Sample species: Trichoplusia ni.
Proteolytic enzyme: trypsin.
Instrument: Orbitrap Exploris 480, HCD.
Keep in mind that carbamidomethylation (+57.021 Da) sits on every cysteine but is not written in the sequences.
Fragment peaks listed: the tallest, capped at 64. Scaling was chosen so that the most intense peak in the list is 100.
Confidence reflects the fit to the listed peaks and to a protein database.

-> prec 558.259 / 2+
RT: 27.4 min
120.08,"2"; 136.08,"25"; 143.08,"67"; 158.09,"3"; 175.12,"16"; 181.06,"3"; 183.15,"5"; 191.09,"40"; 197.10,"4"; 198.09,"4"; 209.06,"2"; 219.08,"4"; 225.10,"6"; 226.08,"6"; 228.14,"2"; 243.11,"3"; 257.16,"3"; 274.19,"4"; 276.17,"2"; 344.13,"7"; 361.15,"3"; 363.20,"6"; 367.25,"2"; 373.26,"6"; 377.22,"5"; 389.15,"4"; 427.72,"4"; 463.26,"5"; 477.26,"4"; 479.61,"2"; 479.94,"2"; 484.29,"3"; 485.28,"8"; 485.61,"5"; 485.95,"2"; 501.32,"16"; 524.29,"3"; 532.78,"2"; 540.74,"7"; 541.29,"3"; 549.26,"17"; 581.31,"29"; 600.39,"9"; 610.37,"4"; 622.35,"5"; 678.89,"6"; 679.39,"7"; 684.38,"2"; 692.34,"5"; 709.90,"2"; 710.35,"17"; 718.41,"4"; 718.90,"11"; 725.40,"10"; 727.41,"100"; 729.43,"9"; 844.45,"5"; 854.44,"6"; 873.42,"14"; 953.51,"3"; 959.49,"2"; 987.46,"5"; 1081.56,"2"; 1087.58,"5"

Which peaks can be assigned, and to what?
m/z 175.12: y_1 +R
m/z 276.17: y_2 +T
m/z 377.22: y_3 +T
m/z 524.29: y_4 +F
m/z 581.31: y_5 +G
m/z 710.35: y_6 +E
m/z 873.42: y_7 +Y
m/z 987.46: y_8 +N
m/z 243.11: b_2 +QN
m/z 158.09: y_1-NH3
m/z 692.34: y_6-H2O
m/z 225.10: b_2-H2O
m/z 226.08: b_2-NH3
m/z 389.15: b_3-NH3
m/z 549.26: prec-H2O++
m/z 120.08: imm F
m/z 136.08: imm Y

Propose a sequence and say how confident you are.
QNYEGFTTR, 0.99

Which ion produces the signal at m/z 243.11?
m/z: 243.11 | Ion: b_2 | Description: the first 2 residues (QN), charge 1+